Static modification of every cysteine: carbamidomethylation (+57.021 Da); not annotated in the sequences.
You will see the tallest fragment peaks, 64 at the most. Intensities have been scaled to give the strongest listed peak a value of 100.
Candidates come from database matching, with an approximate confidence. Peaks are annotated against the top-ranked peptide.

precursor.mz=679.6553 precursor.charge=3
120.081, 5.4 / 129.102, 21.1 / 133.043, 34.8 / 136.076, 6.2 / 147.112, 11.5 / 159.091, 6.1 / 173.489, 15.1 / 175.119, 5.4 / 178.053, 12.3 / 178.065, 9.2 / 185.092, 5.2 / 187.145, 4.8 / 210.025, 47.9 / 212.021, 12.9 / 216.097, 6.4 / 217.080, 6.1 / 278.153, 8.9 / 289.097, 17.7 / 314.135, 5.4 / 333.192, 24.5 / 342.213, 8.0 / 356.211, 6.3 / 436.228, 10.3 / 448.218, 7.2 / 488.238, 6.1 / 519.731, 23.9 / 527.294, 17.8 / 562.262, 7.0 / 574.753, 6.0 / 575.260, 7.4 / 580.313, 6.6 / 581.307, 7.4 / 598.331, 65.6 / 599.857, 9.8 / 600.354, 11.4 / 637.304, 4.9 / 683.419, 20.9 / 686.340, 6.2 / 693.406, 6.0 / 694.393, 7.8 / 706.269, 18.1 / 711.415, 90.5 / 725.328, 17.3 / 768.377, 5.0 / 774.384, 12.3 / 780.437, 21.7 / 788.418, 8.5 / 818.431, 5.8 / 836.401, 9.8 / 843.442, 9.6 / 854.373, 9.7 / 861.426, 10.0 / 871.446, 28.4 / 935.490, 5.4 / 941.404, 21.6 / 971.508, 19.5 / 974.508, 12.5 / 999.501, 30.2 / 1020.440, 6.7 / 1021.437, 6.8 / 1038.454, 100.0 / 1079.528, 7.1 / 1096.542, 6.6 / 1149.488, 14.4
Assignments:
147.11,y1 +K
333.19,y2 +W
448.22,y3 +D
562.26,y4 +N
725.33,y5 +Y
854.37,y6 +E
941.40,y7 +S
1038.45,y8 +P
519.73,y8^2+
527.29,b4
598.33,b5 +A
711.42,b6 +L
356.21,b6^2+
871.45,b7 +C
436.23,b7^2+
999.50,b8 +Q
1096.54,b9 +P
129.10,y1-18
216.10,y3-17^2+
1020.44,y8-18
1021.44,y8-17
1149.49,y9-17
574.75,y9-18^2+
580.31,b5-18
581.31,b5-17
693.41,b6-18
694.39,b6-17
1079.53,b9-17
683.42,a6
971.51,a8
185.09,internal PS
217.08,internal SE
289.10,internal CQ
314.14,internal PSE
706.27,internal PSEYND
133.04,imm(C(cam))
136.08,imm(Y)
159.09,imm(W)
ID: QRLEALCQPSEYNDWK, near certain
Chemical formula: C88H133N25O29S | Theoretical neutral mass: 2035.9422 Da | Mass error: +0.9 ppm | Bonds covered: 12 of 15 | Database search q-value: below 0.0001 | Protein: Nitric oxide synthase, inducible (Nos2, P29477) | Protein positions: 851-866 | Organism: Mus musculus | Residues whose order the peaks leave open: Q1-E4

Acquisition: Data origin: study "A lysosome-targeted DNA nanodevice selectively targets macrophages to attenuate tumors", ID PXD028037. Organism: Mus musculus. Digestion protease: trypsin. MS/MS on Orbitrap Fusion Lumos, fragmentation by HCD.